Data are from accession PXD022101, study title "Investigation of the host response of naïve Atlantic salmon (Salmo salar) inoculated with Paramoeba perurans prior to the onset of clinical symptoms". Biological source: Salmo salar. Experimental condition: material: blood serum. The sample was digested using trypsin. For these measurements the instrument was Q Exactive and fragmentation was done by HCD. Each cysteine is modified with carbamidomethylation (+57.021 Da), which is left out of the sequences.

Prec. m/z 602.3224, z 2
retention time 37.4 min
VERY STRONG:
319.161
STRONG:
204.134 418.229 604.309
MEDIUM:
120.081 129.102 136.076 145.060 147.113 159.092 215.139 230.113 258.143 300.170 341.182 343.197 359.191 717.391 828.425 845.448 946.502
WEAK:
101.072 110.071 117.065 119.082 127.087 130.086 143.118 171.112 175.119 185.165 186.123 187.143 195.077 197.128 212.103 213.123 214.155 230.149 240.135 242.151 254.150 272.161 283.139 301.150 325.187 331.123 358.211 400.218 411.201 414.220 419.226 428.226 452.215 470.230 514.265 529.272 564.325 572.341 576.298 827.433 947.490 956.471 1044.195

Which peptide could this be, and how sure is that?
1. SGLTQLWVN[Deamidated]GK (prob. 0.99)

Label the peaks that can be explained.
147.113 -> y1 | 204.134 -> y2 | 319.161 -> y3 | 418.229 -> y4 | 604.309 -> y5 | 717.391 -> y6 | 845.448 -> y7 | 946.502 -> y8 | 145.060 -> b2 | 258.143 -> b3 | 359.191 -> b4 | 129.102 -> y1-H2O | 130.086 -> y1-NH3 | 186.123 -> y2-H2O | 301.150 -> y3-H2O | 400.218 -> y4-H2O | 828.425 -> y7-NH3 | 240.135 -> b3-H2O | 341.182 -> b4-H2O | 117.065 -> a2 | 230.149 -> a3 | 143.118 -> int. GL-CO | 171.112 -> int. GL | 187.143 -> int. LT-CO | 197.128 -> int. LT-H2O | 212.103 -> int. TQ-H2O | 214.155 -> int. QL-CO | 215.139 -> int. LT | 230.113 -> int. TQ | 242.151 -> int. QL | 254.150 -> int. GLT-H2O | 272.161 -> int. GLT | 300.170 -> int. LW | 325.187 -> int. LTQ-H2O | 343.197 -> int. LTQ | 428.226 -> int. QLW | 514.265 -> int. LWVN[Deamidated] | 101.072 -> imm Q | 159.092 -> imm W